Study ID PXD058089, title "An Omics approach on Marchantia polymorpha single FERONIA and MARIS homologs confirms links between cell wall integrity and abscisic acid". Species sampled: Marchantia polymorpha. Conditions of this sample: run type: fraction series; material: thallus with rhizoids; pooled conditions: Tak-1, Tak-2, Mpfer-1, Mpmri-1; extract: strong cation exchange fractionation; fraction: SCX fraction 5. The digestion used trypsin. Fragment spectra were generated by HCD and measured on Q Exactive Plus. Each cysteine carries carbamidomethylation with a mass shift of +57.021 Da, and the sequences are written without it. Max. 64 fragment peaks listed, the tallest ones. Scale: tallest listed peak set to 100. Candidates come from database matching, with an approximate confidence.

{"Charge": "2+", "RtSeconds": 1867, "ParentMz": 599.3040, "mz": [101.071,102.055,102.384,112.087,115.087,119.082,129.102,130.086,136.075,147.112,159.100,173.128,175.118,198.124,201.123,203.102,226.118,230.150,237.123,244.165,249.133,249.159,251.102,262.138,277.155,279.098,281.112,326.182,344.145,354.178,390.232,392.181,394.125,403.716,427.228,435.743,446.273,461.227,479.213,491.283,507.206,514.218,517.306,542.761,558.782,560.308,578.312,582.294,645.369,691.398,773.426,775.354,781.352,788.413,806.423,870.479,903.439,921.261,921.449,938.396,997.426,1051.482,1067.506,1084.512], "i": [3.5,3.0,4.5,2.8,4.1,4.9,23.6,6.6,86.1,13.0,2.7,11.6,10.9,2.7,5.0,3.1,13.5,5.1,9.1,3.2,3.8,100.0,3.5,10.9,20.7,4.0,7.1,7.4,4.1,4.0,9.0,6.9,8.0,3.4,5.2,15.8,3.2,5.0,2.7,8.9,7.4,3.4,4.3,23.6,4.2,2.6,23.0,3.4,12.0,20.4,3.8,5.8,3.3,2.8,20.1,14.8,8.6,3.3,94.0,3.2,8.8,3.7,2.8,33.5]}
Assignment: LYDDLSTKDK
Conf.: 0.99
Formula: C52H84N12O20 | Bonds covered: 9 of 9 | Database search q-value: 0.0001 | Order not fixed by the main ion series: none
What each peak is: 249.159 a2, 921.449 y8, 136.075 immonium Y, 1084.512 y9, 129.102 y1-H2O, 542.761 y9²⁺, 578.312 y5, 277.155 b2, 691.398 y6, 806.423 y7, 147.112 y1, 173.128 int LS-CO, 262.138 y2, 390.232 y3, 491.283 y4, 903.439 y8-H2O, 394.125 int YDD, 507.206 b4, 392.181 b3, 130.086 y1-NH3, 230.150 int TK, 201.123 int LS, 461.227 y8²⁺, 344.145 int DDL, 279.098 int YD, 1051.482 b9, 251.102 int YD-CO, 403.716 y7²⁺, 788.413 y7-H2O, 479.213 a4, 560.308 y5-H2O